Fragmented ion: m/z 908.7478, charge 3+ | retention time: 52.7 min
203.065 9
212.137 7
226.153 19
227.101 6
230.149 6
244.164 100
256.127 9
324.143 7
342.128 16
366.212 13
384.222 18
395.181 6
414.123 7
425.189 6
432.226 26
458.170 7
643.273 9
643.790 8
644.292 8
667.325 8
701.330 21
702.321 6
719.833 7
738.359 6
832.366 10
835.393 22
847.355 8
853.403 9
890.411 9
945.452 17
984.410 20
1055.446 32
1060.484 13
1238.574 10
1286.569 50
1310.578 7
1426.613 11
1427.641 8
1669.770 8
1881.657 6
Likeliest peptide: SDDGGKTWHAPGTKPEDLMGPDGMPK, good, 90%
PTMs: none; Mass error: -3.8 ppm; Bond coverage: 12 of 25; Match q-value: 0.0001; Protein's organism: Nitrospira moscoviensis; Measured neutral mass: 2723.222 Da
Identified fragments:
* 203.065 = b2
* 212.137 = internal KT-H2O
* 226.153 = y2-H2O
* 227.101 = internal PE
* 230.149 = internal KT
* 244.164 = y2
* 256.127 = internal PGT
* 324.143 = internal WH
* 342.128 = internal PED
* 384.222 = internal PGTK
* 395.181 = internal WHA
* 414.123 = b5-H2O
* 425.189 = internal TWH
* 432.226 = y4
* 643.273 = b7-H2O
* 643.790 = y12²⁺
* 644.292 = y12²⁺+i
* 701.330 = y7
* 719.833 = b14²⁺
* 832.366 = y8
* 835.393 = y16²⁺
* 847.355 = b8
* 890.411 = b17²⁺
* 945.452 = y9
* 984.410 = b9
* 1055.446 = b10
* 1060.484 = y10
* 1286.569 = y12
* 1310.578 = b13
* 1669.770 = y16

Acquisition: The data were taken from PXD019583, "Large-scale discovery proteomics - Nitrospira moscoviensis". The sample material stems from Nitrospira moscoviensis. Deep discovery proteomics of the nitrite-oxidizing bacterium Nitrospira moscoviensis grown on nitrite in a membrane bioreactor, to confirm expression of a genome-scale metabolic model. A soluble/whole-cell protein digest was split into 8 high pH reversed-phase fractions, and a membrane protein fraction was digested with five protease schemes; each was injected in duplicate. Experimental condition: run type: fraction series; strain: M-1; genome: NZ_CP011801.1; material: cells; medium: NOB mineral salts medium with nitrite; setting: membrane bioreactor, steady state; extract: soluble protein fraction, high pH reversed-phase fractionated; fraction: high pH fraction 4. The sample was digested using trypsin. Instrument | Q Exactive.